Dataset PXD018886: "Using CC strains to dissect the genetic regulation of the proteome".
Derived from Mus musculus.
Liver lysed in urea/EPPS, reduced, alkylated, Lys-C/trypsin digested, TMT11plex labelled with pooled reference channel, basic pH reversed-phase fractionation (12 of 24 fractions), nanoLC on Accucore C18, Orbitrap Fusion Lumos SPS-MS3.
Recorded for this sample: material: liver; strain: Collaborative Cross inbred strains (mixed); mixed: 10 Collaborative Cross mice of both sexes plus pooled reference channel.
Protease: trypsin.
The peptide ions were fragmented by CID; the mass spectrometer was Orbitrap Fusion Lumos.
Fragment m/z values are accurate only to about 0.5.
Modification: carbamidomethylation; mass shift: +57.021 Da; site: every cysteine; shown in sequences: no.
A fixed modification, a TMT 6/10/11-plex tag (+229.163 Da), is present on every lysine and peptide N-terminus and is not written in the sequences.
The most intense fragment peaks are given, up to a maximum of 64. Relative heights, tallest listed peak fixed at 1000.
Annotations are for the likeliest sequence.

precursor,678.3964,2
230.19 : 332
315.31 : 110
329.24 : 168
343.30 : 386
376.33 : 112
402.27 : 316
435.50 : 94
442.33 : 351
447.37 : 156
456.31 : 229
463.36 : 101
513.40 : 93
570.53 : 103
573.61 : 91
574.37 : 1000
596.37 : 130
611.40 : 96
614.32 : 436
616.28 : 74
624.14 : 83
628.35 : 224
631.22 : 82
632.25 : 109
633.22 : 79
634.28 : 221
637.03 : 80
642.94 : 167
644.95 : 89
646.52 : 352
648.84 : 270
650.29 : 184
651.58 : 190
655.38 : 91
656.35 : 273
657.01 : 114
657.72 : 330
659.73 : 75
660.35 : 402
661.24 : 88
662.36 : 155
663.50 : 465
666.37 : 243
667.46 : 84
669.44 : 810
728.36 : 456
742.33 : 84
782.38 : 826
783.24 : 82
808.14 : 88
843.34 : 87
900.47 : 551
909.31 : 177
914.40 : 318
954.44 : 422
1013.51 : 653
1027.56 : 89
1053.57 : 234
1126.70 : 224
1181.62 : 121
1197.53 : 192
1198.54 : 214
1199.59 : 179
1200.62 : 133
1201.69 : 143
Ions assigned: 402.27 [y3] | 628.35 [y5] | 742.33 [y6] | 843.34 [y7] | 900.47 [y8] | 1013.51 [y9] | 343.30 [b1] | 456.31 [b2] | 513.40 [b3] | 614.32 [b4] | 728.36 [b5] | 954.44 [b7] | 1053.57 [b8] | 1181.62 [b9] | 596.37 [b4-H2O] | 315.31 [a1] | 669.44 [p-H2O(2+)]
Candidates, best first:
- LLGTNPEVQR, probability 0.99
Mods: only the fixed ones | Chemical formula: C56[13C]4H103N16[15N]O18 | Monoisotopic mass: 1354.7772 Da | Error: +0.8 ppm | Matched intensity: 36% | Cleavages seen: 8 of 9 | Measured neutral mass: 1354.778 Da | Specificity: one end was not made by the enzyme | Order not fixed by the main ion series: P6-E7